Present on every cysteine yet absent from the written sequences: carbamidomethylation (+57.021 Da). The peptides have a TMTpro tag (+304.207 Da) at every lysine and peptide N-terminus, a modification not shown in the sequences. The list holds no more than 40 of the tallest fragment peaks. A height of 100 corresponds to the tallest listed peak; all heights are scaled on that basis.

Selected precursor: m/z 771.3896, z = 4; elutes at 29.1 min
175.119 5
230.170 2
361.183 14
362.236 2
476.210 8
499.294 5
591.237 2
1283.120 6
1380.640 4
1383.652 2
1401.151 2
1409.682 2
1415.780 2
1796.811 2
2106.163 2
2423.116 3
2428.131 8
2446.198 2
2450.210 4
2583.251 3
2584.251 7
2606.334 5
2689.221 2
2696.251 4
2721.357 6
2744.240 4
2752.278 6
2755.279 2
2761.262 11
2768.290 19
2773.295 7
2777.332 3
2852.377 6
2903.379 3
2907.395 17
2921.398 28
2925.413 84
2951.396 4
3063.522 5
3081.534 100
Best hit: GHPEKEEEEKEQEDDGER
Estimated probability: 90%
Calculated monoisotopic mass: 3081.5309 Da | Bond coverage: 10 of 17 | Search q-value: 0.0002 | Species: Rattus norvegicus | Stretches of unproven order: P3-E6, E11-E13, G16-E17
Assigned peaks:
175.119 5 y1
230.170 2 unknown
361.183 14 y3
362.236 2 b1
476.210 8 y4
499.294 5 b2
591.237 2 y5
1283.120 6 unknown
1380.640 4 unknown
1383.652 2 unknown
1401.151 2 unknown
1409.682 2 y9
1415.780 2 b7
1796.811 2 y12
2106.163 2 b10
2423.116 3 unknown
2428.131 8 unknown
2446.198 2 unknown
2450.210 4 unknown
2583.251 3 unknown
2584.251 7 y16
2606.334 5 unknown
2689.221 2 unknown
2696.251 4 unknown
2721.357 6 unknown
2744.240 4 unknown
2752.278 6 unknown
2755.279 2 unknown
2761.262 11 unknown
2768.290 19 unknown
2773.295 7 unknown
2777.332 3 unknown
2852.377 6 unknown
2903.379 3 unknown
2907.395 17 unknown
2921.398 28 unknown
2925.413 84 unknown
2951.396 4 unknown
3063.522 5 unknown
3081.534 100 unknown

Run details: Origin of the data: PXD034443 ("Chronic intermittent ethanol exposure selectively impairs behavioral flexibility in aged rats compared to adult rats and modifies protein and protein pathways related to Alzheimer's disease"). The biological source of the sample is Rattus norvegicus. Experimental condition: material: hippocampus; time: young adult (8 weeks old at start); tmt mix: ethanol gavage and water gavage rats; fraction: 9. Protease for the digest: trypsin. Acquisition was done on Q Exactive HF.